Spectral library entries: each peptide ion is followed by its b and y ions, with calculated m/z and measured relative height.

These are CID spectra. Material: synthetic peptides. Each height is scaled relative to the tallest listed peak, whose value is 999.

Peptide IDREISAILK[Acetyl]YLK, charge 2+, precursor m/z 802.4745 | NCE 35
	260.197[50] (y2)
	357.693[10] (b6++)
	385.219[60] (b3)
	423.260[220] (y3)
	514.262[80] (b4)
	545.847[10] (y9++)
	591.348[90] (b10++)
	593.366[260] (y4)
	627.346[110] (b5)
	672.880[100] (b11++)
	688.419[999] (y11++)
	706.450[240] (y5)
	714.378[50] (b6)
	729.422[40] (b12++)
	745.932[40] (y12++)
	785.415[150] (b7)
	819.534[80] (y6)
	890.571[60] (y7)
	898.499[370] (b8)
	977.603[180] (y8)
	1011.583[410] (b9)
	1090.687[70] (y9)
	1181.689[669] (b10)
	1219.730[110] (y10)
	1344.752[480] (b11)
	1457.836[350] (b12)

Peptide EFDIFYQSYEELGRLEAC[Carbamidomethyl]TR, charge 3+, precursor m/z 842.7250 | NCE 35
	392.145[20] (b3)
	481.745[20] (y8++)
	505.229[20] (b4)
	507.234[20] (y4)
	538.287[20] (y9++)
	602.809[20] (y10++)
	636.277[20] (y5)
	652.298[30] (b5)
	667.330[30] (y11++)
	749.361[70] (y6)
	792.378[170] (y13++)
	815.361[30] (b6)
	856.407[200] (y14++)
	937.939[619] (y15++)
	1011.473[999] (y16++)
	1068.015[90] (y17++)
	1125.528[160] (y18++)

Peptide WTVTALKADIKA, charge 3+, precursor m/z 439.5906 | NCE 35
	166.121[11] (y3++)
	218.150[44] (y2)
	259.153[33] (y5++)
	288.134[329] (b2)
	323.200[176] (y6++)
	331.234[977] (y3)
	379.742[121] (y7++)
	387.203[22] (b3)
	415.261[176] (y8++)
	446.261[55] (y4)
	465.785[384] (y9++)
	488.250[66] (b4)
	493.769[395] (b9++)
	515.319[999] (y10++)
	517.298[187] (y5)
	550.311[77] (b10++)
	559.287[77] (b5)
	565.843[823] (y11++)
	614.358[66] (b11++)
	645.393[55] (y6)
	672.372[33] (b6)
	758.477[11] (y7)
	800.466[55] (b7)
	829.514[22] (y8)

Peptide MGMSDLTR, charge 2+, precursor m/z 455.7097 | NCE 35
	175.119[40] (y1)
	189.069[230] (b2)
	276.167[130] (y2)
	320.110[210] (b3)
	361.679[210] (y6++)
	389.251[210] (y3)
	390.189[50] (y7++)
	407.142[80] (b4)
	504.278[290] (y4)
	522.169[100] (b5)
	591.310[959] (y5)
	635.253[40] (b6)
	722.350[480] (y6)
	736.300[20] (b7)
	779.372[999] (y7)

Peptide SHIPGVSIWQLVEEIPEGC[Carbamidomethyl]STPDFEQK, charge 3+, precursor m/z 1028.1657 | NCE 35
	338.182[20] (b3)
	404.214[20] (y3)
	551.282[40] (y4)
	553.293[30] (b10++)
	584.751[20] (y10++)
	591.325[30] (b6)
	609.835[30] (b11++)
	659.369[40] (b12++)
	666.309[20] (y5)
	697.798[430] (y12++)
	723.891[40] (b13++)
	754.340[60] (y13++)
	763.362[310] (y6)
	788.412[539] (b14++)
	791.441[50] (b8)
	818.862[10] (y14++)
	844.954[450] (b15++)
	864.410[90] (y7)
	883.383[40] (y15++)
	893.480[30] (b16++)
	932.917[50] (y16++)
	951.442[120] (y8)
	958.002[80] (b17++)
	986.512[40] (b18++)
	989.459[20] (y17++)
	1053.488[20] (y18++)
	1066.528[80] (b19++)
	1105.579[40] (b10)
	1110.044[90] (b20++)
	1111.472[70] (y9)
	1146.528[30] (y19++)
	1160.568[260] (b21++)
	1168.494[110] (y10)
	1203.070[20] (y20++)
	1218.663[60] (b11)
	1246.586[30] (y21++)
	1266.607[40] (b23++)
	1297.536[30] (y11)
	1317.731[70] (b12)
	1324.631[20] (y23++)
	1340.142[100] (b24++)
	1373.157[60] (y24++)
	1394.589[999] (y12)
	1404.663[60] (b25++)
	1429.699[20] (y25++)
	1446.774[40] (b13)
	1468.692[70] (b26++)
	1507.673[40] (y13)
	1575.817[50] (b14)
	1636.716[20] (y14)
	1688.901[220] (b15)
	1765.759[20] (y15)

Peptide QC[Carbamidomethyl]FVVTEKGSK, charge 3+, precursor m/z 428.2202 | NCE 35
	325.179[541] (y6++)
	374.714[999] (y7++)
	419.261[333] (y4)
	497.782[874] (y9++)
	535.233[125] (b4)
	577.797[83] (y10++)
	634.302[42] (b5)
	649.352[166] (y6)

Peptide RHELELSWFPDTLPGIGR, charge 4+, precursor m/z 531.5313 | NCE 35
	173.116[76] (y3++)
	201.627[61] (y4++)
	250.153[439] (y5++)
	306.695[30] (y6++)
	333.172[15] (b5++)
	345.224[15] (y3)
	389.714[45] (b6++)
	402.246[76] (y4)
	433.230[45] (b7++)
	463.259[166] (y9++)
	470.898[30] (b11+++)
	499.299[999] (y5)
	504.581[212] (b12+++)
	536.294[182] (b4)
	542.275[242] (b13+++)
	574.626[15] (b14+++)
	599.804[333] (b9++)
	612.383[15] (y6)
	665.337[15] (b5)
	705.844[45] (b11++)
	756.367[515] (b12++)
	812.910[439] (b13++)

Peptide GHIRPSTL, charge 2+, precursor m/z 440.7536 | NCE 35
	132.102[20] (y1)
	195.088[669] (b2)
	233.150[50] (y2)
	308.172[250] (b3)
	324.682[20] (b6++)
	343.713[30] (y6++)
	375.206[270] (b7++)
	412.243[130] (y7++)
	417.234[350] (y4)
	464.273[350] (b4)
	573.336[539] (y5)
	648.358[60] (b6)
	686.420[999] (y6)
	749.405[80] (b7)

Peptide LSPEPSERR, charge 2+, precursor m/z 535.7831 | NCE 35
	175.119[90] (y1)
	201.123[20] (b2)
	322.677[529] (y5++)
	331.220[310] (y2)
	387.199[10] (y6++)
	427.219[260] (b4)
	435.725[999] (y7++)
	448.727[20] (b8++)
	460.263[20] (y3)
	479.241[270] (y8++)
	524.271[140] (b5)
	547.295[20] (y4)
	611.304[20] (b6)
	644.347[240] (y5)
	740.346[140] (b7)
	773.390[20] (y6)
	870.443[70] (y7)
	896.447[80] (b8)

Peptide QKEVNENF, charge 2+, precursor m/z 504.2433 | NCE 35
	166.086[545] (y1)
	280.129[726] (y2)
	386.203[91] (b3)
	409.172[363] (y3)
	421.704[908] (b7++)
	485.272[726] (b4)
	523.215[999] (y4)
	599.315[182] (b5)
	622.283[182] (y5)
	728.357[454] (b6)
	751.326[636] (y6)
	842.400[454] (b7)

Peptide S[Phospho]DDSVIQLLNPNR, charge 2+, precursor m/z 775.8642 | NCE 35
	283.033[10] (b2)
	289.162[20] (y2)
	386.215[480] (y3)
	398.060[40] (b3)
	427.746[20] (y7++)
	484.288[20] (y8++)
	485.092[50] (b4)
	500.258[999] (y4)
	533.822[20] (y9++)
	577.338[30] (y10++)
	584.160[80] (b5)
	613.342[230] (y5)
	634.852[10] (y11++)
	692.365[30] (y12++)
	697.244[110] (b6)
	726.426[709] (y6)
	825.303[30] (b7)
	854.484[300] (y7)
	938.387[50] (b8)
	967.568[210] (y8)
	1051.471[130] (b9)
	1066.637[40] (y9)
	1153.669[30] (y10)
	1165.514[180] (b10)
	1262.566[20] (b11)
	1376.609[30] (b12)

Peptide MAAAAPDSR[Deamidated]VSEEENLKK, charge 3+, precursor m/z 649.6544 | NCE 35
	203.085[50] (b2)
	274.122[90] (b3)
	275.208[20] (y2)
	345.159[60] (b4)
	388.292[30] (y3)
	416.196[80] (b5)
	529.750[10] (b11++)
	538.285[20] (y9++)
	616.828[10] (y10++)
	628.276[190] (b7)
	631.377[80] (y5)
	660.344[10] (y11++)
	760.420[30] (y6)
	766.384[739] (y13++)
	780.336[10] (b15++)
	801.902[400] (y14++)
	837.421[450] (y15++)
	872.939[999] (y16++)
	889.463[10] (y7)
	908.458[330] (y17++)

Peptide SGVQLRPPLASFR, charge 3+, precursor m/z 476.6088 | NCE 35
	175.119[10] (y1)
	244.129[170] (b3)
	321.190[70] (b6++)
	345.700[20] (y6++)
	369.716[40] (b7++)
	372.188[90] (b4)
	394.227[340] (y7++)
	409.219[30] (y3)
	418.243[30] (b8++)
	472.277[50] (y8++)
	485.272[30] (b5)
	510.303[20] (b10++)
	528.819[460] (y9++)
	593.341[999] (y5)
	641.373[110] (b6)
	642.383[110] (y11++)
	670.893[40] (y12++)
	690.393[30] (y6)
	787.446[80] (y7)